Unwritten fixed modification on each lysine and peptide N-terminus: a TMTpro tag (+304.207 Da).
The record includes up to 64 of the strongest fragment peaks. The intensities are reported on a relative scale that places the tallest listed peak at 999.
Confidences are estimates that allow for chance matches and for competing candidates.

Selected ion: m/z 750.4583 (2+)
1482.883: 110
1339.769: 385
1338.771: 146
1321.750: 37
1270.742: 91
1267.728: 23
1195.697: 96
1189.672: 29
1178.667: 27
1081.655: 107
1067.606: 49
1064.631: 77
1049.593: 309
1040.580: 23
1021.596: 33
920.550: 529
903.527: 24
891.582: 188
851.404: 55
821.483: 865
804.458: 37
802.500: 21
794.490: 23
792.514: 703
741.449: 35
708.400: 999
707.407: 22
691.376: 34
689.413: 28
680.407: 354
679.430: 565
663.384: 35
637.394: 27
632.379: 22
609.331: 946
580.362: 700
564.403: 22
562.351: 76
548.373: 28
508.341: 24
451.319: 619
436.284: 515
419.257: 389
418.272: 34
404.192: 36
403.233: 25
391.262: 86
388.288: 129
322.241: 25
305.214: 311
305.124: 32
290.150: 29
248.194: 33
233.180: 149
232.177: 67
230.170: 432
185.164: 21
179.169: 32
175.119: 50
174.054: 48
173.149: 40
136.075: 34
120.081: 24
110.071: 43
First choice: NW[Trp->Kynurenin]VLVEK
Assignment confidence: 90%
Modifications: oxidation to kynurenine on W2
Molecular formula: C57[13C]14H116N12[15N]4O18
Calculated mass: 1498.9005 Da
Explained intensity: 72%
Source protein: Adenosine kinase (Adk, P55264)
Residues: 171-177
Fragment matches:
290.15	int W[Trp->Kynurenin]V
305.21	tag ion
391.26	a1
403.23	int W[Trp->Kynurenin]VL
419.26	b1
451.32	y1
562.35	y2-H2O
580.36	y2
609.33	b2
679.43	y3
680.41	a3
691.38	b3-NH3
708.40	b3
741.45	precursor-H2O^2+
792.51	y4
804.46	b4-NH3
821.48	b4
891.58	y5
903.53	b5-NH3
920.55	b5
1021.60	a6
1049.59	b6
1064.63	y6-NH3
1081.66	y6

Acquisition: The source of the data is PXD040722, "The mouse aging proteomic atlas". The sample was sourced from Mus musculus. Experimental condition: strain: C57BL/6J; genotype: wild type; mixed in run: ages 6, 15, 24 and 30 months. Protease used: trypsin. Tandem mass spectra were obtained on Orbitrap Fusion Lumos.